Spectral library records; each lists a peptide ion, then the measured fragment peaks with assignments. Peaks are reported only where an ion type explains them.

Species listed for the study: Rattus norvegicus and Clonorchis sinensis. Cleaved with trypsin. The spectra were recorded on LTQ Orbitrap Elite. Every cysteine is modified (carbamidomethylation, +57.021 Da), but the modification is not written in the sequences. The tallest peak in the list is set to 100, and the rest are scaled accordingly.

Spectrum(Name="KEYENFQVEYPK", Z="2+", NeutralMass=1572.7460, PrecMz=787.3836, mz=np.array([101.071, 101.107, 102.055, 120.081, 129.102, 130.086, 136.076, 147.113, 211.108, 226.155, 229.118, 234.124, 240.134, 244.093, 244.166, 258.145, 262.119, 265.118, 275.103, 276.134, 293.114, 357.177, 390.175, 407.158, 407.229, 550.252, 647.263, 664.295, 811.365, 939.418]), abundance=np.array([12, 13, 12, 22, 100, 15, 66, 38, 5, 20, 7, 8, 19, 9, 94, 9, 6, 14, 6, 12, 15, 7, 10, 9, 15, 6, 6, 7, 6, 5]), label=["immonium Q", "a1", "immonium E", "immonium F", "y1-18", "y1-17", "immonium Y", "y1", "internal VE-18", "y2-18", "internal VE", "internal NF-28", "b2-18", "internal EN", "y2", "b2", "internal NF", "internal EY-28", "internal EY-18", "internal FQ", "internal EY", "internal QVE", "internal NFQ", "internal YEN", "y3", "b4", "b5-17", "b5", "b6", "b7"])
Confidence: near certain, 99%

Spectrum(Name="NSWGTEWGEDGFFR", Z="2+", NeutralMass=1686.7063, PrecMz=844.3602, mz=np.array([102.054, 120.080, 158.092, 159.091, 174.086, 175.118, 187.070, 202.081, 244.107, 246.122, 274.117, 305.158, 370.151, 388.159, 526.274, 641.304, 827.364, 1013.442, 1142.477, 1243.532, 1300.553]), abundance=np.array([5, 24, 6, 100, 11, 19, 4, 11, 6, 7, 4, 11, 5, 5, 33, 8, 15, 15, 5, 4, 10]), label=["immonium E", "immonium F", "y1-17", "immonium W", "a2", "y1", "internal GE", "b2", "internal WG", "internal SW-28", "internal SW", "y2-17", "b3-18", "b3", "y4", "y5", "y7", "y8", "y9", "y10", "y11"])
Confidence: near certain, 99%